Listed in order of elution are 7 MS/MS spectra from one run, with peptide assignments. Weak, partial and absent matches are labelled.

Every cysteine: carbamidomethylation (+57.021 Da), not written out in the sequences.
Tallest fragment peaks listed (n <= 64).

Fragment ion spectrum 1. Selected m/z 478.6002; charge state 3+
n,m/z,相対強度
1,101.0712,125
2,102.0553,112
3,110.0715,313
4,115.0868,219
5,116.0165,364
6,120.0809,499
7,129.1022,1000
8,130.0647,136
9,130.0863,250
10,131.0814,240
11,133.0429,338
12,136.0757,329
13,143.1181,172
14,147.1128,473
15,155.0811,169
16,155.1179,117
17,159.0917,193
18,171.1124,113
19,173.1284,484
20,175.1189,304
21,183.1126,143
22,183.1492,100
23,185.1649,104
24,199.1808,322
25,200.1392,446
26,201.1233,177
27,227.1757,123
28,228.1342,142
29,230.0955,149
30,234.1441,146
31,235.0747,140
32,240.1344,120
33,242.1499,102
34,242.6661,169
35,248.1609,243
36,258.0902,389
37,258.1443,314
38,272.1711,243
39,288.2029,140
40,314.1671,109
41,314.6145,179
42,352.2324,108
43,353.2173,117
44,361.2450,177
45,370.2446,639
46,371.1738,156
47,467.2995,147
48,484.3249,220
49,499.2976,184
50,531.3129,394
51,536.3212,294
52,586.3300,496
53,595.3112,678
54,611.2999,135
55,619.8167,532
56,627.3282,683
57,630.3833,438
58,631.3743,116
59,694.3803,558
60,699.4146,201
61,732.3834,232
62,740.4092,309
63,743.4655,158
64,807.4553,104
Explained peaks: 147.1128 y1+ +K | 248.1609 y2+ +T | 361.2450 y3+ +L | 595.3112 y5+ +SM[Oxidation] | 694.3803 y6+ +V | 370.2446 b3+ +KQI | 467.2995 b4+ +P | 627.3282 b5+ +C | 314.1671 b5++ | 740.4092 b6+ +I | 129.1022 y1-H2O+ | 130.0863 y1-NH3+ | 531.3129 y5-CH4SO+ | 630.3833 y6-CH4SO+ | 743.4655 y7-CH4SO+ | 240.1344 b2-NH3+ | 120.0809 b2-H2O++ | 352.2324 b3-H2O+ | 353.2173 b3-NH3+ | 371.1738 internal-IPC | 101.0712 imm. Q | 133.0429 imm. C(cam)
Plausible peptides:
#1 KQIPCIVSM[Oxidation]LTK: 99%
Intensity explained: 45%
Order not fixed by the main ion series: K1-I3, S8-M9

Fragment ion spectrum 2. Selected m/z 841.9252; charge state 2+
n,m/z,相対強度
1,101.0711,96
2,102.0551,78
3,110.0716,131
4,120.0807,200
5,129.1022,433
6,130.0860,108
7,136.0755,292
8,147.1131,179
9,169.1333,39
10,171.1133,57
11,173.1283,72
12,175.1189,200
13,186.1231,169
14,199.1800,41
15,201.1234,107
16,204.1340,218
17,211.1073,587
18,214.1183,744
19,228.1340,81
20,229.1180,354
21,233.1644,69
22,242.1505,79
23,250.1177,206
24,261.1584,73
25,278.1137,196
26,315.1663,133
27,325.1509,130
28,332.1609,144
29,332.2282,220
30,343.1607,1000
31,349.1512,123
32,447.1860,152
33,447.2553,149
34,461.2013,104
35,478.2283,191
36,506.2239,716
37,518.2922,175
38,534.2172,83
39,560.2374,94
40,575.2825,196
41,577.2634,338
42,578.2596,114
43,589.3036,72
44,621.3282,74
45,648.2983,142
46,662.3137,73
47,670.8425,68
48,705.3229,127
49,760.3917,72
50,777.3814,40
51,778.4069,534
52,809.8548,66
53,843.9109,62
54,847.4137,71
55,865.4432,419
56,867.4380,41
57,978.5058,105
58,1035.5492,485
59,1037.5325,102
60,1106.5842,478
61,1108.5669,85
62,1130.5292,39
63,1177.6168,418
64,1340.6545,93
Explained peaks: 147.1131 y1+ +K | 204.1340 y2+ +G | 332.2282 y3+ +K | 447.2553 y4+ +D | 518.2922 y5+ +A | 778.4069 y7+ +PY | 865.4432 y8+ +S | 1035.5492 y10+ +GL | 1106.5842 y11+ +A | 1177.6168 y12+ +A | 670.8425 y13++ +Y | 229.1180 b2+ +[Acetyl]-SV | 343.1607 b3+ +N | 506.2239 b4+ +Y | 577.2634 b5+ +A | 648.2983 b6+ +A | 705.3229 b7+ +G | 129.1022 y1-H2O+ | 130.0860 y1-NH3+ | 186.1231 y2-H2O+ | 760.3917 y7-H2O+ | 211.1073 b2-H2O+ | 325.1509 b3-H2O+ | 560.2374 b5-NH3+ | 102.0551 a1+ | 201.1234 a2+ | 315.1663 a3+ | 478.2283 a4+ | 171.1133 internal-GL | 214.1183 internal-VN | 242.1505 internal-AGL | 250.1177 internal-NY-CO | 278.1137 internal-NY | 332.1609 internal-PYA | 349.1512 internal-NYA | 447.1860 internal-PYAD | 575.2825 internal-PYADK | 136.0755 imm. Y
Plausible peptides:
#1 [Acetyl]-SVNYAAGLSPYADKGK: 99%
Intensity explained: 82%
Order not fixed by the main ion series: S1-V2, P10-Y11

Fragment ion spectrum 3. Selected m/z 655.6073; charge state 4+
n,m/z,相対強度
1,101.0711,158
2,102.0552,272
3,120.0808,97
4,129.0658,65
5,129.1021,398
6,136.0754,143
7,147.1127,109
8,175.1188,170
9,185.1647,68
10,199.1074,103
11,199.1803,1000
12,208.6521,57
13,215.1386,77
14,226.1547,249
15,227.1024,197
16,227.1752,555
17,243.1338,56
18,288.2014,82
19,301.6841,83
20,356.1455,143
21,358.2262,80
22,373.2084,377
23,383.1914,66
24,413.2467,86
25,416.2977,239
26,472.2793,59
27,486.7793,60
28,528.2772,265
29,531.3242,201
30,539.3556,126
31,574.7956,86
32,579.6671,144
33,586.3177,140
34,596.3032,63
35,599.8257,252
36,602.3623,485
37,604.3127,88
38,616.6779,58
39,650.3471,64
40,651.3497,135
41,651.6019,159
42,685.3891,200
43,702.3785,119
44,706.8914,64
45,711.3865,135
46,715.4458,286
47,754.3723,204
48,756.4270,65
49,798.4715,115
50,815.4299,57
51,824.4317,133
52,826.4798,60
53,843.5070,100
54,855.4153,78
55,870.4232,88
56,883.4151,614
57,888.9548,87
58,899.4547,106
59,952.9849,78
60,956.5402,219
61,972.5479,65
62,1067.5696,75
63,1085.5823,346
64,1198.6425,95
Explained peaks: 175.1188 y1+ +R | 288.2014 y2+ +L | 416.2977 y3+ +K | 208.6521 y3++ | 531.3242 y4+ +D | 602.3623 y5+ +A | 301.6841 y5++ | 715.4458 y6+ +L | 358.2262 y6++ | 843.5070 y7+ +Q | 972.5479 y8+ +E | 486.7793 y8++ | 1198.6425 y10+ +PE | 599.8257 y10++ | 650.3471 y11++ +T | 706.8914 y12++ +L | 756.4270 y13++ +V | 579.6671 y15+++ +PK | 528.2772 b4+ | 754.3723 b6+ +PE | 883.4151 b7+ +E | 711.3865 b12++ | 824.4317 b14++ +PE | 888.9548 b15++ +E | 952.9849 b16++ +Q | 826.4798 y7-NH3+ | 413.2467 y7-H2O++ | 702.3785 b12-H2O++ | 815.4299 b14-H2O++ | 855.4153 a7+ | 651.3497 parent-NH3++++ | 199.1074 internal-TP | 215.1386 internal-LT | 226.1547 internal-PK | 227.1024 internal-EP | 243.1338 internal-LE | 356.1455 internal-EEP | 539.3556 internal-PKVLT | 101.0711 imm. Q | 102.0552 imm. E | 651.6019 parent-NH3++++ isotope
Plausible peptides:
#1 RLEEPEEPKVLTPEEQLADKLR: 99%
Intensity explained: 58%
Order not fixed by the main ion series: R1-E4, P5-E6, P8-K9, P13-E14

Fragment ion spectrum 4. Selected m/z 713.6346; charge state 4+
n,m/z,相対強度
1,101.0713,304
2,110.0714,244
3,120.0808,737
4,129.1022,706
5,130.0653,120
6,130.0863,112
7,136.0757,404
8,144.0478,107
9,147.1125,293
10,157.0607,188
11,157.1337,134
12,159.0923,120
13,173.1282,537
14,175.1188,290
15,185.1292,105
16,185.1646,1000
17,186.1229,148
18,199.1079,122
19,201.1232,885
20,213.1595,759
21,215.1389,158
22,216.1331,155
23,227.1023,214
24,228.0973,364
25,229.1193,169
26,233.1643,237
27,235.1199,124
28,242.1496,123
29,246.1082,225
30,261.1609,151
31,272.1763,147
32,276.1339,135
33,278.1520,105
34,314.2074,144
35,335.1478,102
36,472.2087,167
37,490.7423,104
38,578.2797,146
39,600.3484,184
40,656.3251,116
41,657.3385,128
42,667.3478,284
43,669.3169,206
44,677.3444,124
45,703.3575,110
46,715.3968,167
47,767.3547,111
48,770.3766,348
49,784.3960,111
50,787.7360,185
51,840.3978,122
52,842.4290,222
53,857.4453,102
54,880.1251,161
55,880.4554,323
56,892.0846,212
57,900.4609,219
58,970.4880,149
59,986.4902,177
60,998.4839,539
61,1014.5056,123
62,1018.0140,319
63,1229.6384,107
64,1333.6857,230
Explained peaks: 175.1188 y1+ +R | 600.3484 y5+ | 857.4453 y7+ +QE | 986.4902 y8+ +E | 1333.6857 y11+ +PHL | 667.3478 y11++ | 784.3960 y13++ +YA | 1018.0140 y17++ | 842.4290 y21+++ | 880.1251 y22+++ +I | 213.1595 b2+ +IV | 185.1646 a2+ | 101.0713 imm. Q | 110.0714 imm. H | 120.0808 imm. F | 136.0757 imm. Y | 880.4554 y22+++ isotope
Plausible peptides:
#1 IVIFQSKPEIQYAPHLEQEPTNLR selected as M+1: 85%
Intensity explained: 38%
Order not fixed by the main ion series: I1-V2, F4-K7, P8-Q11, Y12-A13, P14-L16, Q18-E19, P20-L23

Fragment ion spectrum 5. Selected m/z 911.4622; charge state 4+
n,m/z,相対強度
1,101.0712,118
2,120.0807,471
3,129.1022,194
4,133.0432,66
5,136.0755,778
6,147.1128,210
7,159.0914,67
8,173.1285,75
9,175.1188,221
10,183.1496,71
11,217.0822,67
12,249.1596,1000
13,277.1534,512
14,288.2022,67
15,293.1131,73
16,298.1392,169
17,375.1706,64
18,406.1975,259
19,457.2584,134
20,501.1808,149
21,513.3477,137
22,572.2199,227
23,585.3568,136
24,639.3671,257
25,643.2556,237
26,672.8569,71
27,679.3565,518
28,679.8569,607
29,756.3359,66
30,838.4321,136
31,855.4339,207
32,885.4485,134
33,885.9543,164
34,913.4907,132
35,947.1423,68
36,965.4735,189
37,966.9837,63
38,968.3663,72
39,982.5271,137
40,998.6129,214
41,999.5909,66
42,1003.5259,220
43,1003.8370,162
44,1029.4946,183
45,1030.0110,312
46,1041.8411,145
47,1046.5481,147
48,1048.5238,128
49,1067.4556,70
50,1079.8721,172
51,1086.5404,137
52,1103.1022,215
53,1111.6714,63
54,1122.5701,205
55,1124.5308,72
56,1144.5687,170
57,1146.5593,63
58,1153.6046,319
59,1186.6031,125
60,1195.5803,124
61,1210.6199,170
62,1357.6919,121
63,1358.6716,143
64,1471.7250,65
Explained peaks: 147.1128 y1+ +K | 585.3568 y5+ | 998.6129 y9+ | 1111.6714 y10+ +I | 885.4485 y15++ | 965.4735 y16++ +C | 1029.4946 y18++ +GA | 1003.5259 y27+++ | 1041.8411 y28+++ +D | 1122.5701 y30+++ +EL | 277.1534 b2+ +LY | 406.1975 b3+ +E | 1146.5593 b10+ | 1471.7250 b13+ +PID | 129.1022 y1-H2O+ | 249.1596 a2+ | 101.0712 imm. Q | 133.0432 imm. C(cam) | 136.0755 imm. Y | 159.0914 imm. W | 885.9543 y15++ isotope
Plausible peptides:
#1 LYELDGLREGPIDLGACNQDDWISAVRPVIEK selected as M+1: 45%
#2 LYELDGLREGPIDLGACN[Deamidated]QDDWISAVRPVIEK: 30%
#3 LYELDGLREGPIDLGACNQ[Deamidated]DDWISAVRPVIEK: 15%

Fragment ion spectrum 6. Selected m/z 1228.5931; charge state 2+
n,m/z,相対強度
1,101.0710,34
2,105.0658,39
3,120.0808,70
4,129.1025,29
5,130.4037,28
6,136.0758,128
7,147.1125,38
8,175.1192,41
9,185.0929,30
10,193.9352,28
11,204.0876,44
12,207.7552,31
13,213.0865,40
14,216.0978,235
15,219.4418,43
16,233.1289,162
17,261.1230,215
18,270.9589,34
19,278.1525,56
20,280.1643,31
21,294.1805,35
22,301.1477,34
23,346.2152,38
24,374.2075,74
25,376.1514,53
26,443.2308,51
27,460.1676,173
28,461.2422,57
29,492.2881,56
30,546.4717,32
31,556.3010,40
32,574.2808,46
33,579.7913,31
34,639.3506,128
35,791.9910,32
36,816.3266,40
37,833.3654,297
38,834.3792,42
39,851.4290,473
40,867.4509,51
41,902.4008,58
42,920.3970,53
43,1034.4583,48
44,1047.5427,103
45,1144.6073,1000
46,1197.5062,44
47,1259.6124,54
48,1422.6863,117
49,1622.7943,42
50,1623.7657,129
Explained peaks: 147.1125 y1+ +K | 278.1525 y2+ +M | 492.2881 y4+ +TI | 639.3506 y5+ +F | 851.4290 y7+ +PD | 1047.5427 y9+ +PV | 1144.6073 y10+ +P | 1259.6124 y11+ +D | 1422.6863 y12+ +Y | 1622.7943 y14+ +SI | 216.0978 b2+ +SQ | 460.1676 b4+ +ED | 833.3654 b7+ +PYL | 920.3970 b8+ +S | 129.1025 y1-H2O+ | 261.1230 y2-NH3+ | 374.2075 y3-NH3+ | 816.3266 b7-NH3+ | 902.4008 b8-H2O+ | 185.0929 internal-DP-CO | 213.0865 internal-DP | 294.1805 internal-PPV | 376.1514 internal-DPY | 101.0710 imm. Q | 120.0808 imm. F | 136.0758 imm. Y
Plausible peptides:
#1 SQEDPYLSIYDPPVPDFTIMK selected as M+1: 90%
Intensity explained: 76%
Order not fixed by the main ion series: S1-Q2, E3-D4, P5-L7, P13-V14, P15-D16, T18-I19

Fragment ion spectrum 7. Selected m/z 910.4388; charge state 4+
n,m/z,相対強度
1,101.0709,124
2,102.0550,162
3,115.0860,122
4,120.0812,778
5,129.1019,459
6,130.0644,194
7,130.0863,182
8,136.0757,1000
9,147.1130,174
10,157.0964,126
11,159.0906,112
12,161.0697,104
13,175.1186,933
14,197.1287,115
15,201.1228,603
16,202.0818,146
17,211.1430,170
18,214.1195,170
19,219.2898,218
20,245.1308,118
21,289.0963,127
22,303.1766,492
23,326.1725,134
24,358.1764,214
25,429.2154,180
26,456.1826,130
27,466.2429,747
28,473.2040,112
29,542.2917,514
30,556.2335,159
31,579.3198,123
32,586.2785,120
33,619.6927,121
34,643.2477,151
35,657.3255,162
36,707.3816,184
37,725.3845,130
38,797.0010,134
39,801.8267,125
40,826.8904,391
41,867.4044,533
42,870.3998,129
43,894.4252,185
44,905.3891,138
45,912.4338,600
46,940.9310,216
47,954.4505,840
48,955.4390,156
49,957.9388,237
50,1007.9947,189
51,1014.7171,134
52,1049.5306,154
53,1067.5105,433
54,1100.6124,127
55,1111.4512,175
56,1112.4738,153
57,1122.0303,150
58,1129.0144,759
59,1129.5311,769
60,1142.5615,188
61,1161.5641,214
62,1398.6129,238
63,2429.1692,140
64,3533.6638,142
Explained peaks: 175.1186 y1+ +R | 303.1766 y2+ +Q | 466.2429 y3+ +Y | 579.3198 y4+ +L | 707.3816 y5+ +Q | 867.4044 y6+ +C | 954.4505 y7+ +S | 1067.5105 y8+ +L | 326.1725 b3+ +DLP | 657.3255 b6+ +LM[Oxidation]A | 940.9310 b16++ | 1049.5306 y8-H2O+ | 201.1228 a2+ | 202.0818 internal-NS | 211.1430 internal-LP | 214.1195 internal-VN | 289.0963 internal-CQ | 358.1764 internal-PLM[Oxidation] | 429.2154 internal-PLM[Oxidation]A | 101.0709 imm. Q | 102.0550 imm. E | 120.0812 imm. F | 136.0757 imm. Y
Plausible peptides:
#1 DLPLM[Oxidation]ALPPCHALCQFYVVNSELSCQLYQR: 90%
Intensity explained: 49%
Order not fixed by the main ion series: D1-P3, L4-A6, L7-F16, Y17-E22

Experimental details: The sample analysed here came from Homo sapiens. Conditions of this sample: strain: primary erythroid progenitor (CFU-E) cells; material: whole cell lysate; clinical group: healthy donor; treatment: unstimulated, growth factor deprived; method: label-free LC-MS/MS, Q Exactive. The enzyme used for digestion was trypsin. Fragmentation by HCD.